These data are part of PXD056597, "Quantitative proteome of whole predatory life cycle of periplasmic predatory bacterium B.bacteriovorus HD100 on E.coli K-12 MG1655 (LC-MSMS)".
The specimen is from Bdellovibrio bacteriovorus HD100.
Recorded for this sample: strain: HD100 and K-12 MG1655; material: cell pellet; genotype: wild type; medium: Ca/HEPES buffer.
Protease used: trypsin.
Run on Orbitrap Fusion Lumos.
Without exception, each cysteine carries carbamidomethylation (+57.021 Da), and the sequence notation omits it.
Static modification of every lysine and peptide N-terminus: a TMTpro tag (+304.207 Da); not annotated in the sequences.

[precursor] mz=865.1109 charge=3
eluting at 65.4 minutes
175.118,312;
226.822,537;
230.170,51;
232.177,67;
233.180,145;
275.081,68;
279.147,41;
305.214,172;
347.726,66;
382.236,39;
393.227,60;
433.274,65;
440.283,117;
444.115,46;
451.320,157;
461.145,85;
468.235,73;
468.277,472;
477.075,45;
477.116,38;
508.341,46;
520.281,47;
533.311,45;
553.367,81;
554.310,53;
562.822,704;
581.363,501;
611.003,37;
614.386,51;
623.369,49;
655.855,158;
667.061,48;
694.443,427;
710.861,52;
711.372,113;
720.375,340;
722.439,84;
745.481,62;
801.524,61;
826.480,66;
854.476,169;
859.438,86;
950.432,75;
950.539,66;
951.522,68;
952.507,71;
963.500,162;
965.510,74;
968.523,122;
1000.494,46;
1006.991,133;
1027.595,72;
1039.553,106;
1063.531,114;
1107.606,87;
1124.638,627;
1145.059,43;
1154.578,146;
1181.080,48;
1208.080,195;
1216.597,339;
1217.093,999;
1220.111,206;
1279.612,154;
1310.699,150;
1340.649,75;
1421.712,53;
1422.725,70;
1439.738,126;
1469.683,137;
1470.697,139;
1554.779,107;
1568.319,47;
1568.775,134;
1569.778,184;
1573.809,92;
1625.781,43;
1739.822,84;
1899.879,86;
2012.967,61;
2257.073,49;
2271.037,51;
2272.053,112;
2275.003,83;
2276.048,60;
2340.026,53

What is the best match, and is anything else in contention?
1. YLLCNADEGEPGTFKDR: 0.99

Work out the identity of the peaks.
ion	m/z
y(7)²⁺	562.822
y(7)	1124.638
b(2)	581.363
b(1)	468.277
b(3)	694.443
y(10)²⁺	720.375
y(1)	175.118
tag ion	305.214
b(4)	854.476
y(9)²⁺	655.855
y(9)	1310.699
b(7)	1154.578
b(10) 13C	1470.697
b(10)	1469.683
y(15)²⁺	1006.991
y(10)	1439.738
b(5)	968.523
a(1)	440.283
y(16)²⁺	1063.531
y(10)-H2O²⁺	711.372
y(11)	1554.779
b(6)	1039.553
y(7)-NH3	1107.606
prec-NH3³⁺	859.438
y(14)	1899.879
int. CNAD	461.145
y(13)	1739.822
y(3)	722.439
a(2)	553.367
b(9)	1340.649
y(14)²⁺	950.432
y(6)	1027.595
y(10)-NH3	1422.725
int. CN	275.081
a(4)	826.480
y(15)	2012.967
y(10)-H2O	1421.712
y(7)-NH3²⁺	554.310
y(12)	1625.781

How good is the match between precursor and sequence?
The theoretical m/z is 865.1119, which gives an error of -1.2 ppm.

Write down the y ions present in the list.
y1, y3, y6, y7, y9, y10, y11, y12, y13, y14, y15 and y16.